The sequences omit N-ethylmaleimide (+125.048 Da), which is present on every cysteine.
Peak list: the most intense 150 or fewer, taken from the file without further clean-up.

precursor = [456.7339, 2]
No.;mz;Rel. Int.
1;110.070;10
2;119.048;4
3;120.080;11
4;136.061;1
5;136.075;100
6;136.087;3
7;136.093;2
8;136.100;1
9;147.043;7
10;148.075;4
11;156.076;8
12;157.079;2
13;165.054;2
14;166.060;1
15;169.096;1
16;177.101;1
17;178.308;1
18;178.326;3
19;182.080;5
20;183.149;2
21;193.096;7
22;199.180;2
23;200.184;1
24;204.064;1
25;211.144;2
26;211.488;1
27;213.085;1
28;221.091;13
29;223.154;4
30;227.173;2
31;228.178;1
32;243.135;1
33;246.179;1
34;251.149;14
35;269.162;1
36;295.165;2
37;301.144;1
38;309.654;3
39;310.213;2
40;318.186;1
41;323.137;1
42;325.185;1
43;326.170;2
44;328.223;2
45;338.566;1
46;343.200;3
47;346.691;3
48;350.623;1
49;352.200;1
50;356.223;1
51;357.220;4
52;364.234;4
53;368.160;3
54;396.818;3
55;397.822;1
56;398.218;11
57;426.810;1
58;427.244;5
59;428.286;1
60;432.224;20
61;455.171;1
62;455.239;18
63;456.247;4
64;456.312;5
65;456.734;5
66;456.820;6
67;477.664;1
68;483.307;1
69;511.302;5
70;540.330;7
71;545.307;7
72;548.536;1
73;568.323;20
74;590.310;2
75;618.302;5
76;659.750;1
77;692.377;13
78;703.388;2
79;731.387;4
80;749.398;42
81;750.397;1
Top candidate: YGFIHLY (99%)
Mods: none
Calculated mass: 911.4541 Da
Precursor mass error: -1.0 ppm
Bond coverage: 6 of 6
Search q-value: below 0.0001
Observed mass: 911.453 Da
Peptide ends: one end was not made by the enzyme
Ion assignments: 110.070 immonium H, 120.080 immonium F, 136.075 immonium Y, 182.080 y1, 193.096 a2, 221.091 b2, 223.154 internal-IH-CO, 251.149 internal-IH, 295.165 y2, 309.654 b5++, 346.691 y5++, 364.234 internal-IHL, 368.160 b3, 398.218 internal-FIH, 432.224 y3, 455.239 internal-GFIH, 456.247 internal-GFIH M+1, 456.734 parent++, 511.302 internal-FIHL, 545.307 y4, 590.310 a5, 618.302 b5, 692.377 y5, 703.388 a6, 731.387 b6, 749.398 y6, 750.397 y6 M+1

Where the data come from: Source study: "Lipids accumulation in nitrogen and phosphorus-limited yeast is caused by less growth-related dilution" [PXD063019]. Species listed for the study: Yarrowia lipolytica and Rhodotorula toruloides. The proteins were cleaved with trypsin. Fragmentation mode: HCD.